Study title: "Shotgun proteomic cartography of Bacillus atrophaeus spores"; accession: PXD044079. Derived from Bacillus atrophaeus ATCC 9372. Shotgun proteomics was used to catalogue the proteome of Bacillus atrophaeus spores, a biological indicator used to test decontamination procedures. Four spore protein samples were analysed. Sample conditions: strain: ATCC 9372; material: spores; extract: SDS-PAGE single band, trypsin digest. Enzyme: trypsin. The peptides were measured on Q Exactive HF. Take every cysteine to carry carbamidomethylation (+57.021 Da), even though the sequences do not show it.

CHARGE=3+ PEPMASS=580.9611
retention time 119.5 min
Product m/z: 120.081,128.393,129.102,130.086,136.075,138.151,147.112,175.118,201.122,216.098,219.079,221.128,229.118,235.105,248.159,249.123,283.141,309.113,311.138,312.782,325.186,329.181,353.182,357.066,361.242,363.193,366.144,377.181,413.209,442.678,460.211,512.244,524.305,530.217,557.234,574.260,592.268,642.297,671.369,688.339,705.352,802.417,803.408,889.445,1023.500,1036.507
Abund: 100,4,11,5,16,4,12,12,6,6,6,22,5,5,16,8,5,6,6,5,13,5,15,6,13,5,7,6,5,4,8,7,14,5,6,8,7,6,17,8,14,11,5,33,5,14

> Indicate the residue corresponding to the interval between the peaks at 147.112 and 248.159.
Observed difference: 101.047. Matching residue: threonine (T). Residue mass: 101.048.

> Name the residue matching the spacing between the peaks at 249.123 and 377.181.
Between the peaks lies a gap of 128.058, matching glutamine (Q), for which the residue mass is 128.059.

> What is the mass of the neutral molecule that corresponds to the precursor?
Multiplying (m/z − 1.00728) by 3 gives a neutral mass of 1739.861 Da.

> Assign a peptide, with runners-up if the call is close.
TFQTNIFSMFYLTK [99%]

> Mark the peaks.
mz,ion
120.081,imm F
129.102,y1-H2O
130.086,y1-NH3
136.075,imm Y
147.112,y1
216.098,TN internal
219.079,SM internal
221.128,a2
235.105,FS internal
248.159,y2
249.123,b2
283.141,FY-CO internal
311.138,FY internal
329.181,TNI internal
361.242,y3
366.144,FSM internal
377.181,b3
460.211,b4-H2O
524.305,y4
574.260,b5-H2O
592.268,b5
671.369,y5
705.352,b6
802.417,y6
889.445,y7
1036.507,y8

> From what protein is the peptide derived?
Oxidoreductase (BATR1942_02850, A0ABM5LUI0), residues 147 to 160.

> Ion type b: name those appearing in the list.
b2, b3, b5 and b6.

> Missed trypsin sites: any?
No.

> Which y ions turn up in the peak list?
y1, y2, y3, y4, y5, y6, y7 and y8.